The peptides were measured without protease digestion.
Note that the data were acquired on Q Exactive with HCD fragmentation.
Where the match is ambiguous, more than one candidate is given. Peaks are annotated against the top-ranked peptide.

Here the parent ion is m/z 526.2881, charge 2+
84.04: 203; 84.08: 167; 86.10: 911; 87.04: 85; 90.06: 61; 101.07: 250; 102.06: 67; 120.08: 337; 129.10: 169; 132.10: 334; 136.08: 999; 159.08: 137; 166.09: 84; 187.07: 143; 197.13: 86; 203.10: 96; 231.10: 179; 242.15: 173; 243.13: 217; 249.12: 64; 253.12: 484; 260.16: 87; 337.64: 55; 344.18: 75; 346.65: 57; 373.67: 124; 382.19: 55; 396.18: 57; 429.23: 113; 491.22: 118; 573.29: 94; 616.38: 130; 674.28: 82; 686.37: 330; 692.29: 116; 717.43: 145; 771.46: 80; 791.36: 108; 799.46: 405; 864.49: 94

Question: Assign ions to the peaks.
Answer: 84.04 is imm. E-H2O | 84.08 is imm. K-NH3 | 86.10 is imm. L/I | 90.06 is y1 | 102.06 is imm. E | 136.08 is imm. Y | 253.12 is y2 | 429.23 is internal-SEVL | 573.29 is b5 | 686.37 is b6 | 771.46 is a7 | 799.46 is b7

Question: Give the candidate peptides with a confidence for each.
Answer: KESEVLIYA 98%
Probably co-isolated: TEIM(ox)SNVQL [z=2] - 132.10 is y1 | 231.10 is b2 | 260.16 is y2 | 344.18 is b3 | 491.22 is b4 | 692.29 is b6 | 791.36 is b7